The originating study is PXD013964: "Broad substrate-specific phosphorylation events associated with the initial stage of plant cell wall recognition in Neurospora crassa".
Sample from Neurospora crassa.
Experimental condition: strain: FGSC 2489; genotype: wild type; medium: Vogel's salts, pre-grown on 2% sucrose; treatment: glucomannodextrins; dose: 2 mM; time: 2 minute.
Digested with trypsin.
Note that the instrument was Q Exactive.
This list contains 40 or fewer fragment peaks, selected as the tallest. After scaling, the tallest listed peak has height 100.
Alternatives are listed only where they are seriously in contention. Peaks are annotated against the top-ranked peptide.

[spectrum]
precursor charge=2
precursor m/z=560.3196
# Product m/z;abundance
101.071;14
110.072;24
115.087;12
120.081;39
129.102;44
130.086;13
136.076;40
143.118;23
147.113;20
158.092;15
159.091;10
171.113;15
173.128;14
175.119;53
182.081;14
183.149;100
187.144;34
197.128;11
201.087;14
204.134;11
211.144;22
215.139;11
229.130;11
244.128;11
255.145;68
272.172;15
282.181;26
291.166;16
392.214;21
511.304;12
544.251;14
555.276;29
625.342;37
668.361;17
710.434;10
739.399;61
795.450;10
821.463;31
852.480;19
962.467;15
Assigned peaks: [(147.113, "y1 +K"), (204.134, "y2 +G"), (291.166, "y3 +S"), (392.214, "y4 +T"), (555.276, "y5 +Y"), (668.361, "y6 +I"), (739.399, "y7 +A"), (852.480, "y8 +I"), (171.113, "b2 +VA"), (129.102, "y1-H2O"), (130.086, "y1-NH3"), (143.118, "a2"), (282.181, "internal-API"), (136.076, "Imm-Y")]
Suggested sequence: VAPIAIYTSGK
Probability: 0.90
Molecular formula: C52H86N12O15
Theoretical neutral mass: 1118.6336 Da
Intensity explained: 36%
Cleavages seen: 9 of 10
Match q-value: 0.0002
Protein match: DNA replication licensing factor MCM5 (NCU01171, Q1K862)
Neutral mass: 1118.625 Da
Order taken from the database: V1-A2